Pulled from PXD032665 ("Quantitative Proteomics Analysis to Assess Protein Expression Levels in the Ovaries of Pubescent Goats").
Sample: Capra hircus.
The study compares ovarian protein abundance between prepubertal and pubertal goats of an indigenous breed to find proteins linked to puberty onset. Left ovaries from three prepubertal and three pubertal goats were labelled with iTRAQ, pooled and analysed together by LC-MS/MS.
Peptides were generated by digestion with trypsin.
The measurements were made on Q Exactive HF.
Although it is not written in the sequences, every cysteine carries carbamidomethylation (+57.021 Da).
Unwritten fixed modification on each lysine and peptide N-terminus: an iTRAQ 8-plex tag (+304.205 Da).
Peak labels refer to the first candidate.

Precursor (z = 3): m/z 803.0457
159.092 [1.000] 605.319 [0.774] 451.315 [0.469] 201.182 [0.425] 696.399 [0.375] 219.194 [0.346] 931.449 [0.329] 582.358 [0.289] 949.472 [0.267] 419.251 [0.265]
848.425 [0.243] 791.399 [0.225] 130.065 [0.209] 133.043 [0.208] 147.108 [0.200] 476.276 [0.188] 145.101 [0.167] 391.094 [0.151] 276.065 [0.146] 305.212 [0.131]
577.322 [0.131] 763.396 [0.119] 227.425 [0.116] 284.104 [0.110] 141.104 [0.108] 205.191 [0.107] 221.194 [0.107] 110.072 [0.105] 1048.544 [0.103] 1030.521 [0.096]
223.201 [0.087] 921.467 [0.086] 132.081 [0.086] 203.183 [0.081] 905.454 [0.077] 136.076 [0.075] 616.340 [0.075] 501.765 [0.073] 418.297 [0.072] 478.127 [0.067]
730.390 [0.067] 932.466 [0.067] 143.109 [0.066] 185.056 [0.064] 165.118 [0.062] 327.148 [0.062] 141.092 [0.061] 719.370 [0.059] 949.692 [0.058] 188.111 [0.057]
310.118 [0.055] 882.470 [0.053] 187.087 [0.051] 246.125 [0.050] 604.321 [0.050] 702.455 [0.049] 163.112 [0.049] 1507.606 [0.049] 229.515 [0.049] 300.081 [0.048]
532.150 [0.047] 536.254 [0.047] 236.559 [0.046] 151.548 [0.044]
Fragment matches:
451.315: y1 +K
582.358: y2 +M
696.399: y3 +N
882.470: y4 +W
419.251: b1 +N
476.276: b2 +G
605.319: b3 +E
791.399: b4 +W
848.425: b5 +G
949.472: b6 +T
1048.544: b7 +V
931.449: b6-H2O
1030.521: b7-H2O
577.322: a3
921.467: a6
276.065: int(CD)
391.094: int(CDD)
478.127: int(CDDS)
133.043: imm C(cam)
159.092: imm W
305.212: intact tag
Possible sequences:
1) NGEWGTVCDDSWNMK, 99%
Theoretical neutral mass: 2406.1194 Da
Protein: SRCR domain-containing protein (A0A452EJM6)
Species: Capra hircus
Precursor neutral mass: 2406.115 Da